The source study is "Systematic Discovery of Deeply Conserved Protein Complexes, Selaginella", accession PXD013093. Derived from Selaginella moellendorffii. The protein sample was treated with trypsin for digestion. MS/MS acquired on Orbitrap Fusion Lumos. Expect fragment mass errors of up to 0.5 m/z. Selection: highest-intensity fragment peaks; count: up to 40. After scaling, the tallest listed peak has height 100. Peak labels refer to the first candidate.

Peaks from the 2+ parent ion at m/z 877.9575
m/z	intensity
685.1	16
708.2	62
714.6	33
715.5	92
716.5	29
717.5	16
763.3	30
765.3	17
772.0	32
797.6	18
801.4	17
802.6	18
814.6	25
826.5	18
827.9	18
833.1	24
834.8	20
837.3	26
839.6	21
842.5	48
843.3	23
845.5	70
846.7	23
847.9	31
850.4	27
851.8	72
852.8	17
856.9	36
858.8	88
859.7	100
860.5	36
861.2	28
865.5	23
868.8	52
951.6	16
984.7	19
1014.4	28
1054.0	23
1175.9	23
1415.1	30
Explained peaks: 858.8 (y9), 708.2 (y15^2), 868.8 (parent-H2O^2), 772.0 (y16^2), 1415.1 (y15), 1054.0 (b11), 1175.9 (y12)
Candidates:
  LVQPAASTEGVGSQSAPR [90%]
Mods: none | Intensity explained: 23% | Cleavages seen: 5 of 17 | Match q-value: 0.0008 | Protein: BEACH domain-containing protein (SELMODRAFT_110788, D8S8E2) | Position in protein: 1695-1712 | Observed mass: 1753.900 Da | Residues the ladder does not order: L1-V2, P4-A6, S7-E9, G10-V11, G12-R18